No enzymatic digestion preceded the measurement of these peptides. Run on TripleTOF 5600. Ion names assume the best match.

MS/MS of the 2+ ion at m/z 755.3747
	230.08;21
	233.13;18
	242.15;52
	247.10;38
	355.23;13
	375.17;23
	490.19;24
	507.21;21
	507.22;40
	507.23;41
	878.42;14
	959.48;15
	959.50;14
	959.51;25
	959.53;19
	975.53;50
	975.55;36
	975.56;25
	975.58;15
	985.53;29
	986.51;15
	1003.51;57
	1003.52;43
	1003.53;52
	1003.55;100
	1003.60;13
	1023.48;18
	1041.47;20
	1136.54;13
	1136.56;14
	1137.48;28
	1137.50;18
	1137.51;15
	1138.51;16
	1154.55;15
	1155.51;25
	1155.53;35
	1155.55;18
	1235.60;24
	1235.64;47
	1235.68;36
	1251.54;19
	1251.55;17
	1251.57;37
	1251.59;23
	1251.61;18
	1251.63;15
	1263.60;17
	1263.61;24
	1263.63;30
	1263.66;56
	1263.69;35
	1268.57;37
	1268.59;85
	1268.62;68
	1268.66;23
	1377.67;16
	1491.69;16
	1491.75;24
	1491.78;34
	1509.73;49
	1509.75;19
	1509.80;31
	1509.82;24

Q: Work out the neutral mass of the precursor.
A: 1508.735 Da, i.e. (m/z − 1.00728) × 2.

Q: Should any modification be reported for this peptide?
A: No, none to report.

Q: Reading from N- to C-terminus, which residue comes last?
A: Asparagine, i.e. N.

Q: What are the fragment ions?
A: 247.10 y2; 507.22 y4; 878.42 y8; 1041.47 y9; 1155.51 y10; 1268.59 y11; 242.15 b2; 355.23 b3; 1003.53 b9; 1263.66 b11; 1377.67 b12; 230.08 y2-NH3; 490.19 y4-NH3; 1023.48 y9-H2O; 1137.51 y10-H2O; 1138.51 y10-NH3; 1251.57 y11-NH3; 985.53 b9-H2O; 986.51 b9-NH3; 975.53 a9; 1235.64 a11; 1509.73 precursor; 375.17 PYN internal

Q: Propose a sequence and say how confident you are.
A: IQLNYRGGTPYNN (almost certain)

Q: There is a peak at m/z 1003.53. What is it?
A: The peak at m/z 1003.53 is assigned to b9, which represents the first 9 residues (IQLNYRGGT), charge 1+.

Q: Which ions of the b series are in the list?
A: b2, b3, b9, b11 and b12.

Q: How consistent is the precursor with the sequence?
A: Error -1.6 ppm vs. calculated m/z 755.3759.

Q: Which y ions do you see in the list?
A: y2, y4, y8, y9, y10 and y11.